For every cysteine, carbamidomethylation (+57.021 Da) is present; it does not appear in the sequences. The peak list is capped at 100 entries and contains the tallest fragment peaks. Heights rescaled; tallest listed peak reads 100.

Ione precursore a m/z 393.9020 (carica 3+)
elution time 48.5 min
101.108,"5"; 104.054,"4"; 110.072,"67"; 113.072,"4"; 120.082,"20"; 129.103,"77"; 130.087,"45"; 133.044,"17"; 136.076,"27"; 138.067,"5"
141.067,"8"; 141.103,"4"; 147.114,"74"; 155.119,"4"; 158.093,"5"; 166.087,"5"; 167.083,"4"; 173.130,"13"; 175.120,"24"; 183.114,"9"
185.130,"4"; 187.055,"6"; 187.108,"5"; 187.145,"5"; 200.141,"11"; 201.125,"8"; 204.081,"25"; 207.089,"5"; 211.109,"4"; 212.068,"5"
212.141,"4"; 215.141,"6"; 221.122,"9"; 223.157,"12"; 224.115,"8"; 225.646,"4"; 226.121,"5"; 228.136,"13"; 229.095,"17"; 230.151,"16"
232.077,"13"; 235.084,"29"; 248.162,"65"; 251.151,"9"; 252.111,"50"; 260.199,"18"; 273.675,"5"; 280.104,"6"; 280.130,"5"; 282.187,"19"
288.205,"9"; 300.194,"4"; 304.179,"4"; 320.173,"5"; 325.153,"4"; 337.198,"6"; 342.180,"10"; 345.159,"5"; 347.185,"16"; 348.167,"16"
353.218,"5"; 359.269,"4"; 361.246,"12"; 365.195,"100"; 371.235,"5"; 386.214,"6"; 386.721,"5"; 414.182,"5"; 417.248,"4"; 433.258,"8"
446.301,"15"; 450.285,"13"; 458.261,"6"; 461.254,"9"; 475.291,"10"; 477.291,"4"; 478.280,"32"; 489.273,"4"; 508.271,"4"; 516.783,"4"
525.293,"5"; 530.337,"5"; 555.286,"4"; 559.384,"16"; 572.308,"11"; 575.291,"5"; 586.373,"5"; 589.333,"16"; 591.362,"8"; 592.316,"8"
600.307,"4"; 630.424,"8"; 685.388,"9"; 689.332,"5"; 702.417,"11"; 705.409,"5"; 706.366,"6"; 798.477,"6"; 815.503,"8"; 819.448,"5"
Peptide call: LNHILNNITK
ID confidence: 0.99
Formula: C52H90N16O15
Precursor mass error: +5.9 ppm
Matched intensity: 62%
Taxon: Candida albicans
Observed mass: 1178.684 Da
Order not fixed by the main ion series: L1-N2
Ion assignments: b3 365.195, y1-H2O 129.103, y1 147.114, Imm-H 110.072, y2 248.162, int NH 252.111, y1-NH3 130.087, b4 478.280, int NN 229.095, y2-H2O 230.151, b3-H2O 347.185, y5 589.333, b3-NH3 348.167, a4 450.285, b2 228.136, y3 361.246, int HI-CO 223.157, y6 702.417, y5-NH3 572.308, a2 200.141, y4 475.291, int LNN 342.180, y6-NH3 685.388, int HI 251.151, b4-NH3 461.254, b5 591.362, int NH-CO 224.115, y7 815.503, a3 337.198, int IT 215.141, y4-NH3 458.261, y7-NH3 798.477, y9-NH3^2 525.293, int IT-CO 187.145, b6 705.409, Imm-K 101.108, b7 819.448, b2-NH3 211.109

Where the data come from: Source organism: Candida albicans. Conditions of this sample: material: isolated mitochondria; extract: FASP trypsin digest. Proteins were cut into peptides with trypsin. These are HCD spectra acquired on LTQ Orbitrap Elite.